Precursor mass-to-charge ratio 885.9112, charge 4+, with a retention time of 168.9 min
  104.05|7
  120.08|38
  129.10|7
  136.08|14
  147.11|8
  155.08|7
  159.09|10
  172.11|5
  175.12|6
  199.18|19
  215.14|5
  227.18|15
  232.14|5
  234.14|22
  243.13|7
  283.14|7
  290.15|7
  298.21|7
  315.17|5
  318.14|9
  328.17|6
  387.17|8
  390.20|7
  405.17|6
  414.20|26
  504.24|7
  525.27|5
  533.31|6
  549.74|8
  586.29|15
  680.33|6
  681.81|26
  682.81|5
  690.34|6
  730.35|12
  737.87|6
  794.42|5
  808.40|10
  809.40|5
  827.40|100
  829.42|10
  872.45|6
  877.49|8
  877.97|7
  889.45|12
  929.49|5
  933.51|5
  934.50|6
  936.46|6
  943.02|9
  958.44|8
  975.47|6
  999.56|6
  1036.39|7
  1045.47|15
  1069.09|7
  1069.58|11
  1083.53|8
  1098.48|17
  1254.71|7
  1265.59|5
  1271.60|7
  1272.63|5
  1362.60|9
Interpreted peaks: 175.12 [y1 +R], 232.14 [y2 +G], 586.29 [y5 +PQE], 730.35 [y7 +GS], 827.40 [y8 +P], 414.20 [y8^2], 958.44 [y9 +M], 1045.47 [y10 +S], 504.24 [b5], 809.40 [y8-18], 290.15 [int. AFA], 315.17 [int. LNS], 405.17 [int. DAFA], 104.05 [M immonium], 120.08 [F immonium], 136.08 [Y immonium]
Peptide call: LGDAFAVGDLNSDGFDDLVIGAP(+15.99)GYSMPGSPQEGR
Match confidence: tentative
Other possibilities: LGDAFAVGDLNSDGFDDLVIGAPGYSM(+15.99)PGSPQEGR [doubtful]

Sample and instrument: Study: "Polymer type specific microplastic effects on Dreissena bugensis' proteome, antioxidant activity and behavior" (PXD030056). The sample derives from Dreissena rostriformis bugensis. Conditions of this sample: material: digestive gland. The digest was prepared with trypsin. What were the spectra measured on? Q Exactive HF-X.